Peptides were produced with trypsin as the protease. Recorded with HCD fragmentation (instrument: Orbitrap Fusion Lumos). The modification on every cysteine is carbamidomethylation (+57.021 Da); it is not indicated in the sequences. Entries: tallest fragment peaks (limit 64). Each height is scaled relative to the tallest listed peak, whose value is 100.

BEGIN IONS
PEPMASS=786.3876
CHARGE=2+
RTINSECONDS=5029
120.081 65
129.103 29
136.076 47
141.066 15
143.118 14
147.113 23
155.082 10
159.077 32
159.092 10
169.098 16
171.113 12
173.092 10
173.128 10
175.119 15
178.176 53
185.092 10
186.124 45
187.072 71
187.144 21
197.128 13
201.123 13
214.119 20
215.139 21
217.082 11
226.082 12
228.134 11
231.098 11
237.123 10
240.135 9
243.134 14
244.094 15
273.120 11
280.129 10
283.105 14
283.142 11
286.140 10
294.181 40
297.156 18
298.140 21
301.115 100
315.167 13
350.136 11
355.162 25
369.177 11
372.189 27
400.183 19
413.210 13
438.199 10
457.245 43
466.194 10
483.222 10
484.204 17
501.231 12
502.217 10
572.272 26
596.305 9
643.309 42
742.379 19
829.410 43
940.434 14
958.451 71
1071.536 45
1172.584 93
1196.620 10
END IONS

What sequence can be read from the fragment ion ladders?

With a charge of 2+, the precursor at m/z 786.3876 amounts to 1570.761 Da as a neutral molecule.

y series, read from the C-terminus, starting from water plus a proton (19.018):
y1 147.113: +128.095 = K
y2 294.181: +147.068 = F
y3 457.245: +163.064 = Y
y4 572.272: +115.027 = D
y5 643.309: +71.037 = A
y6 742.379: +99.070 = V
y7 829.410: +87.031 = S
y8 958.451: +129.041 = E
y9 1071.536: +113.085 = L/I
y10 1172.584: +101.048 = T
Step from the last y ion to MH+: 399.18 = residues left unassigned

Beginning at a proton (1.007), read the b ions from the N-terminus:
b ion 187.072: +186.065 = possibly W, or A + D, or E + G
b ion 301.115: +114.043 = N
b ion 400.183: +99.068 = V
b ion 501.231: +101.048 = T

From these steps alone: {186.065}NVTLESVADYFK. I and L are not distinguished.

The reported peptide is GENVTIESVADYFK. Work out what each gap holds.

186.065 Da is GE, whose residues add up to 186.064.
The whole peptide comes to 1570.752 Da, against 1570.761 measured.

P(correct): 99%
Peaks accounted for: y1 +K = 147.113 | y2 +F = 294.181 | y3 +Y = 457.245 | y4 +D = 572.272 | y5 +A = 643.309 | y6 +V = 742.379 | y7 +S = 829.410 | y8 +E = 958.451 | y9 +I = 1071.536 | y10 +T = 1172.584 | b2 +GE = 187.072 | b3 +N = 301.115 | b4 +V = 400.183 | b5 +T = 501.231 | y1-H2O = 129.103 | y8-H2O = 940.434 | b3-H2O = 283.105 | b5-H2O = 483.222 | b5-NH3 = 484.204 | b6-H2O = 596.305 | a2 = 159.077 | a3 = 273.120 | a4 = 372.189 | VA-CO internal = 143.118 | VA internal = 171.113 | VT-CO internal = 173.128 | NV-CO internal = 186.124 | TI-CO internal = 187.144 | TI-H2O internal = 197.128 | VT internal = 201.123 | NV internal = 214.119 | TI internal = 215.139 | ES internal = 217.082 | EN-H2O internal = 226.082 | IE internal = 243.134 | EN internal = 244.094 | VAD internal = 286.140 | NVT-H2O internal = 297.156 | NVT internal = 315.167 | ADY internal = 350.136 | immonium F = 120.081 | immonium Y = 136.076